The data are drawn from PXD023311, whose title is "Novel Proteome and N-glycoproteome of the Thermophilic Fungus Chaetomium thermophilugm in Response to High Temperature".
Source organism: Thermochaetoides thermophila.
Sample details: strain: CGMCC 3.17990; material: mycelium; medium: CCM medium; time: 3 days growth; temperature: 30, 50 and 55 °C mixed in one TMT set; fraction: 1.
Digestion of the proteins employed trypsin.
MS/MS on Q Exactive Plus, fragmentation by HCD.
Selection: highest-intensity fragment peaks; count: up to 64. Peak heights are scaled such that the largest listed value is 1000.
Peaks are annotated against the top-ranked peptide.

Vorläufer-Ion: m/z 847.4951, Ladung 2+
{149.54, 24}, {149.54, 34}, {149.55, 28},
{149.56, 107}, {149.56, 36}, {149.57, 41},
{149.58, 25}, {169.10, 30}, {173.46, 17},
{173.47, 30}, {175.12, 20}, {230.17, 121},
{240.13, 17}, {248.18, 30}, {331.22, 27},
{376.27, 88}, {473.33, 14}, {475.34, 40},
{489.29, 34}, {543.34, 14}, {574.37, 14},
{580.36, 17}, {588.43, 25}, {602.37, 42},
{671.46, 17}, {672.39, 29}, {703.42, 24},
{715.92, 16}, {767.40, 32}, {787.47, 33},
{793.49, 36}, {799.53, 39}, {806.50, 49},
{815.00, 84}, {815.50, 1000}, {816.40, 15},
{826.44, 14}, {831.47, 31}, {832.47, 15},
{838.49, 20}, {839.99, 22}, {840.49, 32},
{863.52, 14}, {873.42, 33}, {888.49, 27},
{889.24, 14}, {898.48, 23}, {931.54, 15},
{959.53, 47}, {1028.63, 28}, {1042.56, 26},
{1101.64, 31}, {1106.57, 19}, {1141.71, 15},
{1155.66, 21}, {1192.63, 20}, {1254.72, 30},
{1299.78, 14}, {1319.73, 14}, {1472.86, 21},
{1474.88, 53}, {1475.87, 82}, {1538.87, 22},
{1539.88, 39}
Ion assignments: 815.50: prec-64^2, 230.17: whole tag, 376.27: y1, 806.50: y5, 959.53: b8, 602.37: b4, 475.34: y2, 799.53: y6-64, 489.29: b3, 831.47: b6, 1254.72: b11-64, 1028.63: y8-64, 331.22: b1, 888.49: b7, 1042.56: b9-64, 588.43: y3, 703.42: b5, 1155.66: b10-64, 838.49: prec-18^2, 1106.57: b9, 671.46: y4-64, 931.54: a8, 1141.71: y9-64, 1299.78: y11-64, 574.37: a4, 863.52: y6
Top candidate: (+229.16)-TGTLTQGAM(+15.99)IVK(+229.16)
Confidence: 0.99
Elemental formula: C68[13C]8H134N16[15N]2O22S; Explained intensity: 61%; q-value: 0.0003; From protein: P-type Na(+) transporter (CTHT_0030720, G0S451); Neutral mass: 1692.976 Da; Order not fixed by the main ion series: G2-T3